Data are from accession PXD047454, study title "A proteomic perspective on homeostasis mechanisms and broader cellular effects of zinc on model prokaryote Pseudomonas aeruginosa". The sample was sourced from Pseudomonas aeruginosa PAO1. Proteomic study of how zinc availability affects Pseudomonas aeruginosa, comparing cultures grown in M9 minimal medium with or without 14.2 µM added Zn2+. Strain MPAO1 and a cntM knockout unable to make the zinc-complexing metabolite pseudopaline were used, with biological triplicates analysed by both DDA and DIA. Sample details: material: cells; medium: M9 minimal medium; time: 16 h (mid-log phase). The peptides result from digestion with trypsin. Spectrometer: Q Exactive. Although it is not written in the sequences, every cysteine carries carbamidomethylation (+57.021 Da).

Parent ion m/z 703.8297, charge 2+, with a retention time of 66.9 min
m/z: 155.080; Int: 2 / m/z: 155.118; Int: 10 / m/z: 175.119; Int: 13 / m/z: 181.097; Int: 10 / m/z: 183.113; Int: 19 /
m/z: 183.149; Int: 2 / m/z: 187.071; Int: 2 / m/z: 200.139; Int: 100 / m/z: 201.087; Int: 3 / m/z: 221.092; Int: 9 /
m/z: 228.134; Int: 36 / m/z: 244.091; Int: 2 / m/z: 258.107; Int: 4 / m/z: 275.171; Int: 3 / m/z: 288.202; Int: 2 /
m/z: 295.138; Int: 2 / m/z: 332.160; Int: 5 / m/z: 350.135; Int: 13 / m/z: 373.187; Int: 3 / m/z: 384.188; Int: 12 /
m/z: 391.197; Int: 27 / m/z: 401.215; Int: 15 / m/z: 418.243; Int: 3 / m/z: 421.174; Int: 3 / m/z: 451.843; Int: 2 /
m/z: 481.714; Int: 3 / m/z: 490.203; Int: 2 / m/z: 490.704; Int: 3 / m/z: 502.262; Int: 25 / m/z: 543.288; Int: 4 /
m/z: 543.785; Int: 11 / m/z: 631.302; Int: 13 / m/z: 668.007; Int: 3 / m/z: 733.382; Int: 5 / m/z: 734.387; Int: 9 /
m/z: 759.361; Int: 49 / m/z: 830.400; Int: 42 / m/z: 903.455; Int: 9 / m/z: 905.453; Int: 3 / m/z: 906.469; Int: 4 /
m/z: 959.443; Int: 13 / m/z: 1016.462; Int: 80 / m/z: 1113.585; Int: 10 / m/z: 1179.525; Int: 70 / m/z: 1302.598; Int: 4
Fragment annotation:
175.119 y1
401.215 y3
502.262 y4
631.302 y5
759.361 y7
830.400 y8
959.443 y9
1016.462 y10
1179.525 y11
228.134 b2
391.197 b3
384.188 y3-NH3
373.187 b3-H2O
200.139 a2
187.071 int(GE)
201.087 int(EA)
221.092 int(YG)
258.107 int(GEA)
350.135 int(YGE)
421.174 int(YGEA)
Putative peptide: NLYGEAGAETPER - very strong
Chemical formula: C59H91N17O23; Theoretical neutral mass: 1405.6474 Da; Mass error: -1.8 ppm; Backbone bonds with an ion: 9 of 12; Protein: Haem-oxygenase-associated N-terminal helices domain-containing protein (PA3519, Q9HY90); Organism: Pseudomonas aeruginosa; Neutral mass: 1405.645 Da; Order not fixed by the main ion series: N1-L2, G7-A8, P11-E12